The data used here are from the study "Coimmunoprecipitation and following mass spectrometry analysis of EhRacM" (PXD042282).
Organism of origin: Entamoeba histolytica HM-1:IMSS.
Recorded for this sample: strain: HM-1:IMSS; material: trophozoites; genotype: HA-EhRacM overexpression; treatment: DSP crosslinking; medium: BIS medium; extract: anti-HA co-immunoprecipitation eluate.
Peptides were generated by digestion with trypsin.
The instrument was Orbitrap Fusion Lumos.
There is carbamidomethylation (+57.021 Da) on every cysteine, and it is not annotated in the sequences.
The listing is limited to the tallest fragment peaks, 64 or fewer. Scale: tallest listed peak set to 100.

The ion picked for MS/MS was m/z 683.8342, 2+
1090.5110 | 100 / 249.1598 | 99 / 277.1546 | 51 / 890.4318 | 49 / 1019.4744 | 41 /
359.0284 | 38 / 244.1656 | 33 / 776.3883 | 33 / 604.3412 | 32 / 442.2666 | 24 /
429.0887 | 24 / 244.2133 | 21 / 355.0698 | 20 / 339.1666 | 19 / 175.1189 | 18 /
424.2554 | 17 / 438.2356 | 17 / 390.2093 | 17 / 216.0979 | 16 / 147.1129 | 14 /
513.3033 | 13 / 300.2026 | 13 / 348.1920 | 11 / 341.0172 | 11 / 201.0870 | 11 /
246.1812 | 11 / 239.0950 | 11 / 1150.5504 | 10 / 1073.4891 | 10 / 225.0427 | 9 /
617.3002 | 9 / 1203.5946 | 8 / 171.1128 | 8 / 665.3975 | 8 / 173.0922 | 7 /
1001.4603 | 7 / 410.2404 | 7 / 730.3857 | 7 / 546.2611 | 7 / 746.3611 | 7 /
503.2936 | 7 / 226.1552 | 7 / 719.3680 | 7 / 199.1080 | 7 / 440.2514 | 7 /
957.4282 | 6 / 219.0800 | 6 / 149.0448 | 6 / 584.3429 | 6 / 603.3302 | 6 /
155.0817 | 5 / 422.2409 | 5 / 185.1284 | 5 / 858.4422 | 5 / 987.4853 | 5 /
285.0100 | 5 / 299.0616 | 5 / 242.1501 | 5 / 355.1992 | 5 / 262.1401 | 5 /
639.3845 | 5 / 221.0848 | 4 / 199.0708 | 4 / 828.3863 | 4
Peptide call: YLAENGDTISQR, probability 0.99
Calculated mass: 1365.6525 Da; Mass error: +1.0 ppm; Intensity explained: 53%; Bond coverage: 10 of 11; Precursor neutral mass: 1365.654 Da; Order taken from the database: S10-Q11
Fragment annotation: 1090.51 = y10, 249.16 = a2, 277.15 = b2, 890.43 = y8, 1019.47 = y9, 776.39 = y7, 604.34 = y5, 175.12 = y1, 390.21 = y3, 216.10 = internal-SQ, 348.19 = b3, 201.09 = internal-AE, 1073.49 = y10-NH3, 1203.59 = y11, 173.09 = internal-AE-CO, 1001.46 = y9-H2O, 503.29 = y4, 719.37 = y6, 185.13 = internal-LA